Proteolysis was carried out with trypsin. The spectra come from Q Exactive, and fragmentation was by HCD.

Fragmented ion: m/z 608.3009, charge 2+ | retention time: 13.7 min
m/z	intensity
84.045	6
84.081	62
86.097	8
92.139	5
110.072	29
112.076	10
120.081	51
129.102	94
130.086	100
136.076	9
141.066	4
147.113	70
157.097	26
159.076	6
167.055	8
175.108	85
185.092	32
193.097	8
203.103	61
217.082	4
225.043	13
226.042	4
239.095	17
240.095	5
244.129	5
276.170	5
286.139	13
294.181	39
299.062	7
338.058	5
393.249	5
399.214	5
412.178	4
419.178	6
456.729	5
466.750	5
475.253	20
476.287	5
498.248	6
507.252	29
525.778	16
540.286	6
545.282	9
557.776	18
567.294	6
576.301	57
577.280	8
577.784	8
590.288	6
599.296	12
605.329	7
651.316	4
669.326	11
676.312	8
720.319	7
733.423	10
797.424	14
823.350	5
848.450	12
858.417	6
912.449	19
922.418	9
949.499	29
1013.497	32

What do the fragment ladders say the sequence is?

The precursor ion at m/z 608.3009 carries charge 2+, so its neutral mass is 1214.587 Da.

For the y series, read from the C-terminus and start from water plus a proton (19.018):
y1 147.113: +128.095 = K
y2 294.181: +147.068 = F
y3 393.249: +99.068 = V
y4 540.286: +147.037 = M(+15.99)
y5 669.326: +129.040 = E
y6 797.424: +128.098 = K
y7 912.449: +115.025 = D
y8 1013.497: +101.048 = T
Remainder from the last y ion to MH+: 202.10 = a gap that could be A + M, or T + T

b ladder, read from the N-terminal end, beginning with a proton (1.007):
b2 203.103: +202.096 = a gap that could be A + M, or T + T
b4 419.178: +216.075 = a gap that could be D + T, or E + S
b6 676.312: +257.134 = a gap that could be A + W, or E + K, or R + T
b7 823.350: +147.038 = M(+15.99)
b8 922.418: +99.068 = V
How far from the last b ion to MH+ minus water? 275.17 = a gap that could be F + K

Reading, N- to C-terminus: [202.096 Da]TDKEM(ox)VFK (unresolved stretches are given as masses).

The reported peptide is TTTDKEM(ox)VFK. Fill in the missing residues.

202.096 Da is TT, whose residues add up to 202.095.
Its calculated mass is 1214.585 Da, and the precursor gives 1214.587.

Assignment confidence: firm
Peak identities:
84.05,imm(E-H2O)
84.08,imm(K-NH3)
120.08,imm(F)
129.10,y1-H2O
130.09,y1-NH3
147.11,y1
175.11,a2
185.09,b2-H2O
203.10,b2
217.08,int(TD)
244.13,int(DK)
276.17,y2-H2O
286.14,b3-H2O
294.18,y2
393.25,y3
399.21,y6(2+)
412.18,b7(2+)
419.18,b4
456.73,y7(2+)
475.25,y8-CH4SO(2+)
476.29,y4-CH4SO
498.25,y8-H2O(2+)
507.25,y8(2+)
525.78,y9-CH4SO(2+)
540.29,y4
557.78,y9(2+)
576.30,p-CH4SO(2+)
599.30,p-H2O(2+)
605.33,y5-CH4SO
651.32,y5-H2O
669.33,y5
676.31,b6
733.42,y6-CH4SO
797.42,y6
823.35,b7
848.45,y7-CH4SO
858.42,b8-CH4SO
912.45,y7
922.42,b8
949.50,y8-CH4SO
1013.50,y8